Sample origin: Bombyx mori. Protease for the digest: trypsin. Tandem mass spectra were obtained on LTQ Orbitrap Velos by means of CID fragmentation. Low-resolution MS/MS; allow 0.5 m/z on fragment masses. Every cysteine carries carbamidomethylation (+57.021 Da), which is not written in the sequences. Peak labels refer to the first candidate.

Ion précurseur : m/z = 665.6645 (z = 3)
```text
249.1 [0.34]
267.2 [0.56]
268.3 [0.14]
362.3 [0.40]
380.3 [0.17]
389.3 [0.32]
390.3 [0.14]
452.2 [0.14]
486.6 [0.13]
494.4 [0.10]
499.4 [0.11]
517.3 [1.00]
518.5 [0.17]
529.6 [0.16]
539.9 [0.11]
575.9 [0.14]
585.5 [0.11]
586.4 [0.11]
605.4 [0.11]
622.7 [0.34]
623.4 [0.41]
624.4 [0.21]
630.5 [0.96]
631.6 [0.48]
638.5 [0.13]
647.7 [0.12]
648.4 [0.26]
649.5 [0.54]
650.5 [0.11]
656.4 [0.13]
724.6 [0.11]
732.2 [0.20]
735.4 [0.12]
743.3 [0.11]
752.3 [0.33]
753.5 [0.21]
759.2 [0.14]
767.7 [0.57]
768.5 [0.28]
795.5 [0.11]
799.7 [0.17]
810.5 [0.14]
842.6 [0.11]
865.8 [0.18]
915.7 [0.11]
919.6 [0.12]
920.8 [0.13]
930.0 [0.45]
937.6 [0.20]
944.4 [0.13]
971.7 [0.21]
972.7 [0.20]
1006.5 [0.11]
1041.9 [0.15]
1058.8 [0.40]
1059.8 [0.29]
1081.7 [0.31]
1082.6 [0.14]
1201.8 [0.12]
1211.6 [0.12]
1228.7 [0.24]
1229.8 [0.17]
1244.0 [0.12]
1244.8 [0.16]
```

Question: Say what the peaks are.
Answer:
| m/z | ion |
|---|---|
| 389.3 | y3 |
| 517.3 | y4 |
| 630.5 | y5 |
| 767.7 | y6 |
| 971.7 | y8 |
| 486.6 | y8^2+ |
| 1058.8 | y9 |
| 622.7 | y11^2+ |
| 267.2 | b2 |
| 380.3 | b3 |
| 494.4 | b4 |
| 623.4 | b5 |
| 752.3 | b6 |
| 937.6 | b8 |
| 1081.7 | b10 |
| 1228.7 | b11 |
| 499.4 | y4-H2O |
| 799.7 | y14-H2O^2+ |
| 920.8 | y16-H2O^2+ |
| 249.1 | b2-H2O |
| 362.3 | b3-H2O |
| 605.4 | b5-H2O |
| 735.4 | b6-NH3 |
| 1006.5 | b9-H2O |
| 518.5 | y4 isotope |
| 624.4 | b5 isotope |
| 631.6 | y5 isotope |
| 768.5 | y6 isotope |
| 1059.8 | y9 isotope |
| 1082.6 | b10 isotope |
| 1229.8 | b11 isotope |

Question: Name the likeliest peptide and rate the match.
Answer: {"HELNEEGQSGFHLQITR": "99%"}

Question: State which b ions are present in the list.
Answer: b2, b3, b4, b5, b6, b8, b10 and b11.

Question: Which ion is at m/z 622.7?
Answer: mz=622.7; ion=y11^2+; description=the last 11 residues (GQSGFHLQITR), charge 2+

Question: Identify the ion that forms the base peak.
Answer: Peak at m/z 517.3, assigned y4: the last 4 residues (QITR), charge 1+.